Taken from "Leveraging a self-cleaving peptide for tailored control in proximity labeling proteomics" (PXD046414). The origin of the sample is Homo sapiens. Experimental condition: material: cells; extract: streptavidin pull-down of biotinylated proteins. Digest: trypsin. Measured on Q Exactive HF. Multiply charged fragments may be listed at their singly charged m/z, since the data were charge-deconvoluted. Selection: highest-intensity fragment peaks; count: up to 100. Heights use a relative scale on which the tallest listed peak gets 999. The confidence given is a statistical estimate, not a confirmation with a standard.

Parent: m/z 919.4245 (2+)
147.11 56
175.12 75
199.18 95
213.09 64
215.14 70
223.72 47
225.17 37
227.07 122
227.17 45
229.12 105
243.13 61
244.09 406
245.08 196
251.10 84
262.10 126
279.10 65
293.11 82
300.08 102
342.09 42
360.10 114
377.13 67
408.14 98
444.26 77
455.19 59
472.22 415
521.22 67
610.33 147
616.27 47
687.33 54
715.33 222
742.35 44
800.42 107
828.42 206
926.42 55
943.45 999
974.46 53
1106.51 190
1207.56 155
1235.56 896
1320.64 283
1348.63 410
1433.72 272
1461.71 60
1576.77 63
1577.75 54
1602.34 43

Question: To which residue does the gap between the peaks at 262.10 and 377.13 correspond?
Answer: The distance between the peaks is 115.03, which fits the residue mass of aspartate (D), 115.03.

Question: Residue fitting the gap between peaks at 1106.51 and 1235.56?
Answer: Here the gap is 129.05, a match for glutamate (E) with its residue mass of 129.04.

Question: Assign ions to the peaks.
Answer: 262.10 = y2; 377.13 = y3; 472.22 = b4; 616.27 = b6; 715.33 = b7; 828.42 = b8; 943.45 = b9; 1106.51 = b10; 1235.56 = b11; 1348.63 = b12; 1461.71 = b13; 1576.77 = b14; 244.09 = y2-H2O; 245.08 = y2-NH3; 360.10 = y3-NH3; 455.19 = b4-NH3; 926.42 = b9-NH3; 800.42 = a8; 1207.56 = a11; 1320.64 = a12; 1433.72 = a13; 199.18 = int. LI-CO; 215.14 = int. EL-CO; 227.17 = int. LI; 229.12 = int. ID; 243.13 = int. EL; 293.11 = int. YE; 408.14 = int. DYE

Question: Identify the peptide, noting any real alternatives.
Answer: RAEDGSVIDYELIDQD (near certain)